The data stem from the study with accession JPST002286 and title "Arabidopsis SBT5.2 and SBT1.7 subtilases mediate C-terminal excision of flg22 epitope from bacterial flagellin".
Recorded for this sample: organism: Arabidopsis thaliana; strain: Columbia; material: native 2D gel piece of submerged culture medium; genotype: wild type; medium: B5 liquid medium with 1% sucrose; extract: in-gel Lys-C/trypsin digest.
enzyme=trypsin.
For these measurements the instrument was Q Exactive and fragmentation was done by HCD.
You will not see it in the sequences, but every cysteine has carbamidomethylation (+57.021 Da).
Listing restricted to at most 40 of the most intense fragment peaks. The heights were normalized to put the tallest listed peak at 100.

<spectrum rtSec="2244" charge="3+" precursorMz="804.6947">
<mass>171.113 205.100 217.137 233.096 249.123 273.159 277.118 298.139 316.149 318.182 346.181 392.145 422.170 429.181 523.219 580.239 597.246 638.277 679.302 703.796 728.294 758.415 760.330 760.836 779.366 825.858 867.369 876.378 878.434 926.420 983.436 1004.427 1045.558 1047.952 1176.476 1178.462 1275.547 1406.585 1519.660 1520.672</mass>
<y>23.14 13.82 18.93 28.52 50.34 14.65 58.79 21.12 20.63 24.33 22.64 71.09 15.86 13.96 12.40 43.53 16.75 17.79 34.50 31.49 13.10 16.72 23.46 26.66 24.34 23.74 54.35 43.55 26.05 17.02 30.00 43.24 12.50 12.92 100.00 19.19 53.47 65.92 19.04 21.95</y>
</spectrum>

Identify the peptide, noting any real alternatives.
GIFEDVTMIMVGDHGMVGTCDK
Estimated confidence: 99%

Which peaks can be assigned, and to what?
- y11, 1176.48
- int(FED), 392.15
- y13, 1406.59
- int(FE), 277.12
- y8, 867.37
- y12, 1275.55
- int(FE-CO), 249.12
- y16 2+, 876.38
- y5, 580.24
- y9, 1004.43
- y6, 679.30
- y13 2+, 703.80
- y18 2+, 983.44
- int(TM), 233.10
- b3, 318.18
- y15 2+, 825.86
- b2, 171.11
- int(TMI), 346.18
- y14 isotope, 1520.67
- int(DVT-H2O), 298.14
- int(DVT), 316.15
- y14, 1519.66
- y12 2+, 638.28
- y3, 422.17
- int(TM-CO), 205.10
- y19 2+, 1047.95
- y4, 523.22

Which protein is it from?
Alkaline-phosphatase-like family protein (At4g29680, Q9SU83, Arabidopsis thaliana), residues 306 to 327 (shared; other genes: 2).